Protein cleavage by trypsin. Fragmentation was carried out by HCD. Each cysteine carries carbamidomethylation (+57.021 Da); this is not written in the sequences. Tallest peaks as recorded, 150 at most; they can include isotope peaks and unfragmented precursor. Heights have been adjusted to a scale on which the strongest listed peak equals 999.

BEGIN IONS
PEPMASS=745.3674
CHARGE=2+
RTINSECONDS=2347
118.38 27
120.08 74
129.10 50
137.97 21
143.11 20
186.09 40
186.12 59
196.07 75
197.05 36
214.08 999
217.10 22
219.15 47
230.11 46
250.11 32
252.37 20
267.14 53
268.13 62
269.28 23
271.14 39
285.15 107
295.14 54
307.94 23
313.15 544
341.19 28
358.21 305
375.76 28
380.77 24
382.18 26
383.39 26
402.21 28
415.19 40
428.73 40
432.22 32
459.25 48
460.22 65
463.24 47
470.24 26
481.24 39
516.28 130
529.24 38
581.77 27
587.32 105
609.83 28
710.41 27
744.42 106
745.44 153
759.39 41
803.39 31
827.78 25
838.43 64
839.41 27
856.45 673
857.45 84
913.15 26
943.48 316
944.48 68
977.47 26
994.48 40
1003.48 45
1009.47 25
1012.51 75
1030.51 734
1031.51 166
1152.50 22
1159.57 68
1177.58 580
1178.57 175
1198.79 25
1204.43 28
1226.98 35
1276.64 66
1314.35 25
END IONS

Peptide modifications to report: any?
Yes, namely acetylation on the N-terminus.

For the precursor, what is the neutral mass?
1488.720 Da = 2 × (m/z − 1.00728).

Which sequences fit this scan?
[Acetyl]-GNVFSSPTAAGTPNK
How sure: 99%
Other contenders: none

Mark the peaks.
Imm-F = 120.08, y1-H2O = 129.10, a2 = 186.09, b2-H2O = 196.07, b2-NH3 = 197.05, b2 = 214.08, int(AGT) = 230.11, a3 = 285.15, b3-H2O = 295.14, b3 = 313.15, y3 = 358.21, y9(2+) = 428.73, a4 = 432.22, y4 = 459.25, b4 = 460.22, y10-H2O(2+) = 463.24, y5 = 516.28, b5-H2O = 529.24, y6 = 587.32, y8 = 759.39, y9-H2O = 838.43, y9 = 856.45, y9+i = 857.45, y10 = 943.48, y10+i = 944.48, y11-H2O = 1012.51, y11 = 1030.51, y11+i = 1031.51, y12-H2O = 1159.57, y12 = 1177.58, y12+i = 1178.57, y13 = 1276.64

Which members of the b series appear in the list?
b2, b3 and b4.

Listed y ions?
y3, y4, y5, y6, y8, y9, y10, y11, y12 and y13.

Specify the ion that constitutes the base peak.
At m/z 214.08: b2, corresponding to the first 2 residues (GN), charge 1+.